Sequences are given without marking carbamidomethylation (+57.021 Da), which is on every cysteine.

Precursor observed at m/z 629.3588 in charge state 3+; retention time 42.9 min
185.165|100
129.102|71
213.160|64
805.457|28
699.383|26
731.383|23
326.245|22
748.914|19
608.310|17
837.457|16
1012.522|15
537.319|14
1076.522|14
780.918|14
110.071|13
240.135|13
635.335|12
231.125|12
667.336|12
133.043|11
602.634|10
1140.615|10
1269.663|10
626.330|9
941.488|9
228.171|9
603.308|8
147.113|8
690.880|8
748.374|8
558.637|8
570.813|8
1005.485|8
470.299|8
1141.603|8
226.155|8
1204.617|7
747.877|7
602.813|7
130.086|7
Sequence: VILVKEKATGRYYAM(ox)K
ID confidence: high
Modifications: oxidation on M15
Molecular formula: C86H144N22O23S
Precursor error: +2.7 ppm
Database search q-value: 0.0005
Protein match: RAC-alpha serine/threonine-protein kinase (AKT1, P31749)
Position in protein: 164-179
Species: Homo sapiens
Assignments: y1-H2O 129.102; y1-NH3 130.086; y1 147.113; a2 185.165; b2 213.160; int VK 228.171; b3 326.245; int LVKE 470.299; y14+++ 558.637; y10-CH4SO++ 570.813; y10++ 602.813; y11-CH4SO++ 635.335; y11++ 667.336; y12-CH4SO++ 699.383; y12++ 731.383; y13-CH4SO++ 748.914; y13++ 780.918; y14-CH4SO++ 805.457; y14++ 837.457; y8-CH4SO 941.488; y8 1005.485; y9-CH4SO 1012.522; y9 1076.522; y10-CH4SO 1140.615; y10 1204.617; y11-CH4SO 1269.663

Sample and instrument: Biological source: Homo sapiens. Experimental condition: strain: HEK293T; material: cells; genotype: HA-AKT1 overexpression; time: 48 h post transfection; extract: HA immunoprecipitation, AKT1 gel band. Digestion protease: trypsin. MS2 spectra: HCD, acquired on Orbitrap Fusion Lumos.